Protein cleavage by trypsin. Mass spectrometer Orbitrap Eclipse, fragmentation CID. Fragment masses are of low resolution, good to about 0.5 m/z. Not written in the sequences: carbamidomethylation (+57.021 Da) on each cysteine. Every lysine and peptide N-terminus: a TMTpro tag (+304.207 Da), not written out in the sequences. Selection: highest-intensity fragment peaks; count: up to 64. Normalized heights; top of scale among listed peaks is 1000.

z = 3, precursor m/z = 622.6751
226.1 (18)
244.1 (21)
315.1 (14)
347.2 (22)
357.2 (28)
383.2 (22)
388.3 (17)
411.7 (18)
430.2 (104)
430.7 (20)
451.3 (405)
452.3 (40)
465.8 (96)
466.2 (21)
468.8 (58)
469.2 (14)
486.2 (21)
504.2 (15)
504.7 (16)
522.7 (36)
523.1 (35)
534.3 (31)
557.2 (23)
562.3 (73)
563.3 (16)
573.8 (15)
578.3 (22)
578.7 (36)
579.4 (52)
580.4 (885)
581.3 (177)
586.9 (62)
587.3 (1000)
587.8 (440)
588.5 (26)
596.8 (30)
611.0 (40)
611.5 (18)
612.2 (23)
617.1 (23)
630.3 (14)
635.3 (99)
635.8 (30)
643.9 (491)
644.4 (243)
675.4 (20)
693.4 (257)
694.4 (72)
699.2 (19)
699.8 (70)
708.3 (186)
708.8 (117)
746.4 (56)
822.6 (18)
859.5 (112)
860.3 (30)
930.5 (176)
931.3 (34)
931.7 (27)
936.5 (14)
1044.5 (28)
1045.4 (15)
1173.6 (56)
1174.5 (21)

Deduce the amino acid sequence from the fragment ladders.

Neutral mass 1865.003 Da (precursor m/z 622.6751, 3+).

The y ions, taken from the C-terminus, build up from water plus a proton (19.018):
y1 451.3: +432.3 = K(+304.21)
y2 580.4: +129.1 = E
y3 693.4: +113.0 = L/I
y5 936.5: +243.1 = a gap that fits D + Q, or E + N, or G + W, or R + S (order open)
Last y -> MH+ (whole peptide): 929.5 = residues not identified by this step

Here is the b series, read from the N-terminus and starting from a proton (1.007):
b2 534.3: +533.3 = a gap that fits D + N, or Q + T, after taking off the terminal +304.21 (order open)
b4 746.4: +212.1 = a gap that fits D + P, or L/I + V (order open)
b5 859.5: +113.1 = L/I
b6 930.5: +71.0 = A
b7 1044.5: +114.0 = N
b8 1173.6: +129.1 = E
From the last b ion up to MH+ less water: 674.4 = residues not identified by this step

So far the sequence reads [533.3][212.1]LANELEK, with masses in place of the unread parts. Any L could be I.

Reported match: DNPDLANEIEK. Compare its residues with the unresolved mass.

533.3 Da is [TMTpro]-DN, whose residues add up to 533.277.
212.1 Da is PD, whose residues add up to 212.080.
The whole peptide comes to 1865.003 Da, against 1865.003 measured.

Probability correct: 99%
Fragment assignments: 451.3 is y1+, 580.4 is y2+, 693.4 is y3+, 347.2 is y3++, 936.5 is y5+, 468.8 is y5++, 534.3 is b2+, 746.4 is b4+, 859.5 is b5+, 430.2 is b5++, 930.5 is b6+, 465.8 is b6++, 1044.5 is b7+, 522.7 is b7++, 1173.6 is b8+, 587.3 is b8++, 643.9 is b9++, 708.3 is b10++, 562.3 is y2-H2O+, 578.3 is b8-H2O++, 635.3 is b9-H2O++ or b9-NH3++, 452.3 is y1+ isotope, 563.3 is y2-H2O+ isotope, 581.3 is y2+ isotope, 694.4 is y3+ isotope, 860.3 is b5+ isotope, 931.3 is b6+ isotope, 1045.4 is b7+ isotope, 1174.5 is b8+ isotope